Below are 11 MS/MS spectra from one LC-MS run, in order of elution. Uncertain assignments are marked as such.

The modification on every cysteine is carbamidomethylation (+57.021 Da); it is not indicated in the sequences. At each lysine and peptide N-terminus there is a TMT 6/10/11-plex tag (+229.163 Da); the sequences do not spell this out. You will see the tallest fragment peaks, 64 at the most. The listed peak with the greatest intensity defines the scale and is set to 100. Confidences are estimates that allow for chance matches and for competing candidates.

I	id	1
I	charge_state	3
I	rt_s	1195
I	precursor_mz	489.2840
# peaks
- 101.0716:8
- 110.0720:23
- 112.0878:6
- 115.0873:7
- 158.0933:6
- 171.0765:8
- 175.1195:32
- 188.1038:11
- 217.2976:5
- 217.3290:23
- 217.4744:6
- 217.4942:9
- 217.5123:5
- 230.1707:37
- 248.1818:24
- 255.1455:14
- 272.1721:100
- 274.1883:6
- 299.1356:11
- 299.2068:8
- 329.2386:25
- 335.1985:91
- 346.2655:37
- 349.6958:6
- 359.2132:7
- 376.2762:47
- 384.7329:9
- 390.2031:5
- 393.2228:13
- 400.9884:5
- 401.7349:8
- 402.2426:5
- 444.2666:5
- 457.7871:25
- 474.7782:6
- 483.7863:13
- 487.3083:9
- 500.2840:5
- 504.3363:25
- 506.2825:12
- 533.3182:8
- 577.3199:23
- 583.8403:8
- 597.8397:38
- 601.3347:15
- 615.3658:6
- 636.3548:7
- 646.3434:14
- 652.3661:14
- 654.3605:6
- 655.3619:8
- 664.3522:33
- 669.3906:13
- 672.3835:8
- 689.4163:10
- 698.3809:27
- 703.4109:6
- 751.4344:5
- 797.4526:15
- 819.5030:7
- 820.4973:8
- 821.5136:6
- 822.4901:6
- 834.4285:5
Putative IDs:
  RPADVPTVEPR - 99%
Share of listed intensity explained: 46%
Measured neutral mass: 1464.830 Da
Peak annotations:
* 272.1721 = y2
* 335.1985 = b4++
* 597.8397 = b9++
* 230.1707 = intact tag
* 175.1195 = y1
* 698.3809 = y6
* 797.4526 = y7
* 601.3347 = y5
* 255.1455 = y2-NH3
* 652.3661 = b4-NH3
* 483.7863 = b7++
* 669.3906 = b4
* 384.7329 = b5++
* 533.3182 = b8++
* 349.6958 = y6++
* 158.0933 = y1-NH3
* 112.0878 = imm R-NH3
* 474.7782 = b7-H2O++
* 751.4344 = b5-NH3
* 500.2840 = y4

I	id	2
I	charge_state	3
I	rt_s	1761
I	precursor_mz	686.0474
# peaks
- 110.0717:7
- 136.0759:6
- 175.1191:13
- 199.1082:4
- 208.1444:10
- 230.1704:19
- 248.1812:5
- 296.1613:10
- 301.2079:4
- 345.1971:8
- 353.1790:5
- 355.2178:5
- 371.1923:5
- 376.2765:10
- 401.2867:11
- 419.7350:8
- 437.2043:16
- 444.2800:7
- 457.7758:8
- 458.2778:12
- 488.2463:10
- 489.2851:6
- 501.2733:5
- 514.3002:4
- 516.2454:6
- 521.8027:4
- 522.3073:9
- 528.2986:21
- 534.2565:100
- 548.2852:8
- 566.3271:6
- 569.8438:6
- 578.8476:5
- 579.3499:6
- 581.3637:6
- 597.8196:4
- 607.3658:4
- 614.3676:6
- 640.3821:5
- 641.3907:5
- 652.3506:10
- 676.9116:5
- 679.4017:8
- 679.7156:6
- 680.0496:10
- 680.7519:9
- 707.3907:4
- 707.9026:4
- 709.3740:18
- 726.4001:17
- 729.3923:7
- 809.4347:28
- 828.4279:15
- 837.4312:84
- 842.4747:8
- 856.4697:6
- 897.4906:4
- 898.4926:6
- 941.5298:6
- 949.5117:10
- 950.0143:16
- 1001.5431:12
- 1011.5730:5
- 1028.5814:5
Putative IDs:
  DHSKEPPYGADILR - 90%
Share of listed intensity explained: 17%
Measured neutral mass: 2055.120 Da
Peak annotations:
* 528.2986 = b5++
* 230.1704 = intact tag
* 828.4279 = b11++
* 175.1191 = y1
* 1001.5431 = y9
* 401.2867 = y3
* 345.1971 = b1
* 110.0717 = imm H
* 856.4697 = y13++
* 136.0759 = imm Y
* 501.2733 = y9++

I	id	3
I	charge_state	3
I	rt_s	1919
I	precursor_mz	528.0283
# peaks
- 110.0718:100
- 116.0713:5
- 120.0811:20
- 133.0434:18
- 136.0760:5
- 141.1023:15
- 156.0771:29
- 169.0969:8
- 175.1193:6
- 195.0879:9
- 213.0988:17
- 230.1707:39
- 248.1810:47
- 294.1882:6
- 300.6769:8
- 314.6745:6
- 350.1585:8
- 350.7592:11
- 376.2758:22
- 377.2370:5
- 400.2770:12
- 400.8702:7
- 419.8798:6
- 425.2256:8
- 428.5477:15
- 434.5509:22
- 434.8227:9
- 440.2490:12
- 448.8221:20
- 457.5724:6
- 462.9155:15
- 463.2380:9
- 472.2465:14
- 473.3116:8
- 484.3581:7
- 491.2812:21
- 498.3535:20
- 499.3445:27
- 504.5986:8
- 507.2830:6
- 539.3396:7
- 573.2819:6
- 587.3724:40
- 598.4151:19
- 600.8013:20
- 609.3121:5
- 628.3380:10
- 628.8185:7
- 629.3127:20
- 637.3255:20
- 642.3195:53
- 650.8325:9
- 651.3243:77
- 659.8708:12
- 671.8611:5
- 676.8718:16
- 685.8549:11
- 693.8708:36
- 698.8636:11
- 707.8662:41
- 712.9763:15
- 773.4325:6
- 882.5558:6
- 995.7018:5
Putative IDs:
  IKPVVPNK - 90%
Share of listed intensity explained: 15%
Measured neutral mass: 1581.063 Da
Peak annotations:
* 587.3724 = y3
* 230.1707 = intact tag
* 376.2758 = y1
* 498.3535 = b5++
* 448.8221 = b4++
* 350.7592 = b2++
* 882.5558 = y6
* 294.1882 = y3++
* 995.7018 = b5

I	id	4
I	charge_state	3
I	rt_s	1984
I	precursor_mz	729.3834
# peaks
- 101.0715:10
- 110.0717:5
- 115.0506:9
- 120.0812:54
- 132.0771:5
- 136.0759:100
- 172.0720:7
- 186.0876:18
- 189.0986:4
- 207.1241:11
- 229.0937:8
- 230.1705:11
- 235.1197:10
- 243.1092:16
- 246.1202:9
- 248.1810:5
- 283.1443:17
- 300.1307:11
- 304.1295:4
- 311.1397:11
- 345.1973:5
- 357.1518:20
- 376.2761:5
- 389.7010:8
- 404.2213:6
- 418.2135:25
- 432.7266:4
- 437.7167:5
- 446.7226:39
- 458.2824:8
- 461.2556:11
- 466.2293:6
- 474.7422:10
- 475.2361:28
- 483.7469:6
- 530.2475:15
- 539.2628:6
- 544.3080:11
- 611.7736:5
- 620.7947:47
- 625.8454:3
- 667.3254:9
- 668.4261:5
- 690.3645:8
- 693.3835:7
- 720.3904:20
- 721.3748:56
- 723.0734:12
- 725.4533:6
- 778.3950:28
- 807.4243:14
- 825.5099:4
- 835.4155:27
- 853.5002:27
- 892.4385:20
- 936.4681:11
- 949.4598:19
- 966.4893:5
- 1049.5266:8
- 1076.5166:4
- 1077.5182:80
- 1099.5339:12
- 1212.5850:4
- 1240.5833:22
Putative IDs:
  DLPLGQPHYESPSCK - 99%
Share of listed intensity explained: 27%
Measured neutral mass: 2185.128 Da
Peak annotations:
* 136.0759 = imm Y
* 853.5002 = b6
* 720.3904 = y4
* 807.4243 = y5
* 1099.5339 = y7
* 936.4681 = y6
* 544.3080 = b8++
* 230.1705 = intact tag
* 101.0715 = imm Q
* 667.3254 = y9++
* 458.2824 = b2
* 690.3645 = b10++
* 404.2213 = y5++
* 668.4261 = b4
* 376.2761 = y1
* 345.1973 = b1
* 110.0717 = imm H
* 825.5099 = a6
* 625.8454 = b9++

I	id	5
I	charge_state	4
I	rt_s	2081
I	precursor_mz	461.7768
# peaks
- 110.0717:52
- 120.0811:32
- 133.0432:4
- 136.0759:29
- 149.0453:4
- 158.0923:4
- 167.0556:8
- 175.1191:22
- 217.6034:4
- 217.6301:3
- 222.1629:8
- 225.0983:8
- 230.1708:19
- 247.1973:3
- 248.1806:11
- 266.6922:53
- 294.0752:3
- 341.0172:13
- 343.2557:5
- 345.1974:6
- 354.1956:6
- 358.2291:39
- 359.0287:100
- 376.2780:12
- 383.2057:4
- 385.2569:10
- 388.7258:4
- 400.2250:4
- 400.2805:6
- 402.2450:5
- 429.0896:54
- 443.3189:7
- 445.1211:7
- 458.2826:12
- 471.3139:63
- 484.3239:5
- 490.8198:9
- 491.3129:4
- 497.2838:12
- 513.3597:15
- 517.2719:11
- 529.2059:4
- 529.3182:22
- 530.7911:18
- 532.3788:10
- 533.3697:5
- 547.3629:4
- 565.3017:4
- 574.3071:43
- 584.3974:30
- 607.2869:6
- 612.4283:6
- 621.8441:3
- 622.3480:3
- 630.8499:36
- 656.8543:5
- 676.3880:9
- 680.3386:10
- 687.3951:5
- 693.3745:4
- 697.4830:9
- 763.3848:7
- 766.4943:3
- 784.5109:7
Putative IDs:
  QIILSHFEDKR - 99%
Share of listed intensity explained: 53%
Measured neutral mass: 1843.078 Da
Peak annotations:
* 471.3139 = b2
* 266.6922 = y2++
* 110.0717 = imm H
* 574.3071 = y7++
* 358.2291 = b1
* 630.8499 = y8++
* 120.0811 = imm F
* 584.3974 = b3
* 175.1191 = y1
* 230.1708 = intact tag
* 530.7911 = y6++
* 532.3788 = y2
* 697.4830 = b4
* 225.0983 = int. SH
* 443.3189 = a2
* 784.5109 = b5
* 354.1956 = y6+++
* 656.8543 = b9++
* 687.3951 = y9++
* 529.2059 = int. HFED
* 565.3017 = y7-H2O++
* 383.2057 = y7+++
* 158.0923 = y1-NH3
* 388.7258 = y4++
* 622.3480 = y8-H2O++ isotope
* 766.4943 = b5-H2O
* 621.8441 = y8-H2O++

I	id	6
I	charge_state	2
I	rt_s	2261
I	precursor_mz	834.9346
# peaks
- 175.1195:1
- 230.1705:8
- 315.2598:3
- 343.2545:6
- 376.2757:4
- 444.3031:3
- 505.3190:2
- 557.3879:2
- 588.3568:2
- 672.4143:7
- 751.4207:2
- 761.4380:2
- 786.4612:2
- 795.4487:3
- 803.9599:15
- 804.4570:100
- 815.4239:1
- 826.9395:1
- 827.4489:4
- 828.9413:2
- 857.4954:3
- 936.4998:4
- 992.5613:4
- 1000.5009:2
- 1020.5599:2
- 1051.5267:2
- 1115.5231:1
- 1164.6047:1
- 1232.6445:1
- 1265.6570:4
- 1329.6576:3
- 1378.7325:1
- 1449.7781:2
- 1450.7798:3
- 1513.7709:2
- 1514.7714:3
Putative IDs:
  NFEVNYQELQR - 60%
Measured neutral mass: 1667.855 Da
Peak annotations:
* 230.1705 = intact tag
* 175.1195 = y1
* 815.4239 = b5-H2O

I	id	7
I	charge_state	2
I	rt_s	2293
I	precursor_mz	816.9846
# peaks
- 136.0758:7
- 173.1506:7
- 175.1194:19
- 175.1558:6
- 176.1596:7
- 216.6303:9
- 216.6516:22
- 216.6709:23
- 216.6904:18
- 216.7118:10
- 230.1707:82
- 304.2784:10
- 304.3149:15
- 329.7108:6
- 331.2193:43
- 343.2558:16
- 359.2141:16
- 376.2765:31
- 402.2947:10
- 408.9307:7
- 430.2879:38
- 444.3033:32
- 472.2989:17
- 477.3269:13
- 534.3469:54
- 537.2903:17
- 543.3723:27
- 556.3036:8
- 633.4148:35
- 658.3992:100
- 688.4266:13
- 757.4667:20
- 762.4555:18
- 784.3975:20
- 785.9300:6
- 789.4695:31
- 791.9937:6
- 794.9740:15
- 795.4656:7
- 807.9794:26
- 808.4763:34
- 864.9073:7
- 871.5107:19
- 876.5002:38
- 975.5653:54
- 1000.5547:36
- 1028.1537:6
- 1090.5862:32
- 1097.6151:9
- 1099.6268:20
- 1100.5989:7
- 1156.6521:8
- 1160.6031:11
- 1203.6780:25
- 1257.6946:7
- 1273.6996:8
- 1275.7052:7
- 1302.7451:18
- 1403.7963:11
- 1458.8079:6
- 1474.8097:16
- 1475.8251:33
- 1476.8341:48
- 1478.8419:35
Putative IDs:
  TVLDVNEVGTK - 99%
Share of listed intensity explained: 59%
Measured neutral mass: 1631.955 Da
Peak annotations:
* 658.3992 = b4
* 230.1707 = intact tag
* 534.3469 = y3
* 975.5653 = y7
* 331.2193 = b1
* 876.5002 = y6
* 430.2879 = b2
* 1000.5547 = b7
* 633.4148 = y4
* 808.4763 = p-NH3++
* 1090.5862 = y8
* 376.2765 = y1
* 543.3723 = b3
* 807.9794 = p-H2O++
* 1203.6780 = y9
* 757.4667 = b5
* 1099.6268 = b8
* 871.5107 = b6
* 1302.7451 = y10
* 762.4555 = y5
* 537.2903 = y8-NH3++
* 477.3269 = y2
* 402.2947 = a2
* 1156.6521 = b9
* 1257.6946 = b10

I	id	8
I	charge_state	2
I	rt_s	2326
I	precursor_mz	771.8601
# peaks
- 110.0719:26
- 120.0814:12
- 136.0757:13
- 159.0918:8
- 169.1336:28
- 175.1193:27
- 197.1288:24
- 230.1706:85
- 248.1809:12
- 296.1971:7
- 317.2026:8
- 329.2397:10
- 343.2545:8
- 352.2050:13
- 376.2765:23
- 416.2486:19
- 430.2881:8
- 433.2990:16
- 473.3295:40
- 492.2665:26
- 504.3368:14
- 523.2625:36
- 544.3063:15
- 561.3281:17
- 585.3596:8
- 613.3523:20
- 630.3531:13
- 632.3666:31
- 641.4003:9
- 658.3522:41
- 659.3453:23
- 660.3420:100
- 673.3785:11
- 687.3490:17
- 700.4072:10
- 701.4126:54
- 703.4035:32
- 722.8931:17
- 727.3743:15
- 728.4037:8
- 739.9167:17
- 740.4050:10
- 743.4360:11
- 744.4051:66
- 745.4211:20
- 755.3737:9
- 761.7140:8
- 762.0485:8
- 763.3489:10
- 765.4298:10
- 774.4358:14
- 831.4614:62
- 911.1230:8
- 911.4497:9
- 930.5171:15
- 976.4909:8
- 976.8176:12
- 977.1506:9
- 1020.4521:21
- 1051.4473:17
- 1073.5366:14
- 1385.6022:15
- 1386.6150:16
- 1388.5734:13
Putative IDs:
  FDYSYDNSFR - 90%
Share of listed intensity explained: 19%
Measured neutral mass: 1541.706 Da
Peak annotations:
* 230.1706 = intact tag
* 523.2625 = y4
* 175.1193 = y1
* 492.2665 = b2
* 1020.4521 = b6
* 1051.4473 = y8
* 136.0757 = imm Y
* 120.0814 = imm F
* 763.3489 = p-NH3++

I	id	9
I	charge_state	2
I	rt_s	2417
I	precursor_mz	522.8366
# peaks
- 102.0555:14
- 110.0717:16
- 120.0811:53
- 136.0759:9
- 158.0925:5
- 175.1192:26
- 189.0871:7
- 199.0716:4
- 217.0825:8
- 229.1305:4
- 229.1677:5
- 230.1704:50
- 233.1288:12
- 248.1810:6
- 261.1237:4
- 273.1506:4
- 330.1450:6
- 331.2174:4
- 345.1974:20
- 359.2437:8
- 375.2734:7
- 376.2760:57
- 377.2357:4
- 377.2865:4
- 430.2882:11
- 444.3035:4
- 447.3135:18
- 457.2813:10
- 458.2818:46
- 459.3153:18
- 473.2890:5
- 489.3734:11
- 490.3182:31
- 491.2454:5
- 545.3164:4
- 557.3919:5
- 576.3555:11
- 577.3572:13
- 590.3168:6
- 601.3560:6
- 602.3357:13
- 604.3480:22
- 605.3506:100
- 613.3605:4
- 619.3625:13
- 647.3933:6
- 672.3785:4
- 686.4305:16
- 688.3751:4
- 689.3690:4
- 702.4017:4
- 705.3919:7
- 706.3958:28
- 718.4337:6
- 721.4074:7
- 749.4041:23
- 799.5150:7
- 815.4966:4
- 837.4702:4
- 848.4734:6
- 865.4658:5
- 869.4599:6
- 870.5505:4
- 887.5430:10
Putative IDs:
  TILELAR - 70%
  TLLELAR - 15%
These differ only by I and L, which have the same mass.
Measured neutral mass: 1043.659 Da
Peak annotations (best match):
* 230.1704 = intact tag
* 175.1192 = y1
* 686.4305 = b4
* 102.0555 = imm E
* 359.2437 = y3
* 799.5150 = b5
* 158.0925 = y1-NH3
* 557.3919 = b3
* 870.5505 = b6
* 444.3035 = b2
* 331.2174 = b1
* 229.1305 = y2-NH3
Apparently also in the isolation window: LSDGFVAAEAK, 3+, precursor 522.64. Ions: y1 376.2760, b2 430.2882, y2 447.3135, b3 545.3164, y3 576.3555, b4 602.3357, y4 647.3933, y5 718.4337, b5 749.4041, b6 848.4734

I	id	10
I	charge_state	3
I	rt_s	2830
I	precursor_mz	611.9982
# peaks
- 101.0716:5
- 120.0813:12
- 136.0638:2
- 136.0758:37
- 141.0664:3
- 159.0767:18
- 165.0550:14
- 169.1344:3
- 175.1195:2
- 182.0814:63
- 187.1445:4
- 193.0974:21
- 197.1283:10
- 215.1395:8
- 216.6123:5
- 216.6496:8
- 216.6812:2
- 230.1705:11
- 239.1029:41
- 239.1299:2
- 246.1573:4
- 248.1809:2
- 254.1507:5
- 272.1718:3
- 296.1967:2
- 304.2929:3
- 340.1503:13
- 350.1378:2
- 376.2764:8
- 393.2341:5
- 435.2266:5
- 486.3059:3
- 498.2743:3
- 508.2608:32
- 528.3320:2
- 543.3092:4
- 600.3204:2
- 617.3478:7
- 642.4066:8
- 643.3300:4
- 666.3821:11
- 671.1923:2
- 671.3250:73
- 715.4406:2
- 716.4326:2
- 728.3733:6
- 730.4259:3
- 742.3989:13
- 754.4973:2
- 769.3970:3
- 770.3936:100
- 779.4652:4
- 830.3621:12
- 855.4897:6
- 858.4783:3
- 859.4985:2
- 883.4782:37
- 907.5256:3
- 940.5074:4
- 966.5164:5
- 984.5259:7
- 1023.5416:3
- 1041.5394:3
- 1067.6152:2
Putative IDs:
  SPEGQFTQLMTLPR - 90%
Share of listed intensity explained: 8%
Measured neutral mass: 1832.973 Da
Peak annotations:
* 120.0813 = imm F
* 230.1705 = intact tag
* 617.3478 = y5
* 728.3733 = b5
* 101.0716 = imm Q
* 486.3059 = y4
* 858.4783 = y7
* 272.1718 = y2
* 730.4259 = y6
* 175.1195 = y1
* 600.3204 = b4

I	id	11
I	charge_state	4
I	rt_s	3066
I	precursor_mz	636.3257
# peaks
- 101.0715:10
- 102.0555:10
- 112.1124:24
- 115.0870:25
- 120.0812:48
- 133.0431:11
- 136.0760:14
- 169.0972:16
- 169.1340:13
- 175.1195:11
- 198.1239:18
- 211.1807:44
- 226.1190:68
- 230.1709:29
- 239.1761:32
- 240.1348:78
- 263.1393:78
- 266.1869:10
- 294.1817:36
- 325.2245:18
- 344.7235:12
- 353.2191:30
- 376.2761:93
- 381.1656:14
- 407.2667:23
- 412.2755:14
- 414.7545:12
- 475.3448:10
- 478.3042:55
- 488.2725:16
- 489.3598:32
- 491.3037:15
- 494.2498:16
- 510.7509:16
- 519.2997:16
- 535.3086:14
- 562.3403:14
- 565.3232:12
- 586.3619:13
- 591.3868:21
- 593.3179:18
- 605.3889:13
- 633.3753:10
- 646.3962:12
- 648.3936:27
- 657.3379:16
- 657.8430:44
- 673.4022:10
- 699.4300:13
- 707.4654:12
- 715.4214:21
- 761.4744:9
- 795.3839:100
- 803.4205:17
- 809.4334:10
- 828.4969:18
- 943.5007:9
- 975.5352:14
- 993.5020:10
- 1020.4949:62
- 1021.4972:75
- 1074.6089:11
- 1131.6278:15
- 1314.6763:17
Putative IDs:
  WLGLDEACQLAQFEEM[Oxidation]K - 60%
  SFALLFDDIDHNMCAADK as its M+1 isotope - 20%
More than one peptide fits the precursor and some of the fragments.
Measured neutral mass: 2541.274 Da
Peak annotations (best match):
* 376.2761 = y1
* 120.0812 = imm F
* 230.1709 = intact tag
* 699.4300 = b4
* 586.3619 = b3
* 133.0431 = imm C(cam)
* 101.0715 = imm Q
* 102.0555 = imm E
* 943.5007 = b6

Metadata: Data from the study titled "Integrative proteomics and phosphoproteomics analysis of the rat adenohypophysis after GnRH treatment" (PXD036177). The sample under study is from Rattus norvegicus. Sample conditions: material: adenohypophysis; multiplexed conditions: negative control and GnRH (gonadorelin) treated. Proteins were digested with trypsin. Instrument: Q Exactive HF (fragmentation by HCD).